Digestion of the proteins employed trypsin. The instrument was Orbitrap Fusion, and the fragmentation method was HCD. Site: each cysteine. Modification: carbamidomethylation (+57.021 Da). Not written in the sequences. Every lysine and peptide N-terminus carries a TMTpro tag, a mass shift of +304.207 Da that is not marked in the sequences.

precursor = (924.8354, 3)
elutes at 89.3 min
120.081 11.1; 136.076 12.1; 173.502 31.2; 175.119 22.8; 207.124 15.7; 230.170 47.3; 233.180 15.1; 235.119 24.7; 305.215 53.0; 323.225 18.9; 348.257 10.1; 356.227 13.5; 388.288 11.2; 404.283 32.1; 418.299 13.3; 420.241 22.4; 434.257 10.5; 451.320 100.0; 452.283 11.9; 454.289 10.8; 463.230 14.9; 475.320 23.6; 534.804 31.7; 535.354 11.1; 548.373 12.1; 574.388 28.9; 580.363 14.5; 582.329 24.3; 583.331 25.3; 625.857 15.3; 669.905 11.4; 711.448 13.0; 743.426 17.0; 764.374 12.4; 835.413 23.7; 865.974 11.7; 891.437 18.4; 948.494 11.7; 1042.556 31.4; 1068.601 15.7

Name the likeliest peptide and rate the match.
VAVHLEDLSPHLDPMAYEK - 99%

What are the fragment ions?
136.076 (Imm-Y), 207.124 (int. PH-CO), 235.119 (int. PH), 305.215 (intact tag), 356.227 (b4²⁺), 404.283 (b1), 451.320 (y1), 463.230 (int. PHLD), 475.320 (b2), 534.804 (b7²⁺), 574.388 (b3), 580.363 (y2), 625.857 (b9-H2O²⁺), 711.448 (b4), 743.426 (y3), 865.974 (b13²⁺), 1042.556 (y6), 1068.601 (b7)

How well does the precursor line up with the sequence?
Computed m/z 924.8344, giving +1.1 ppm error.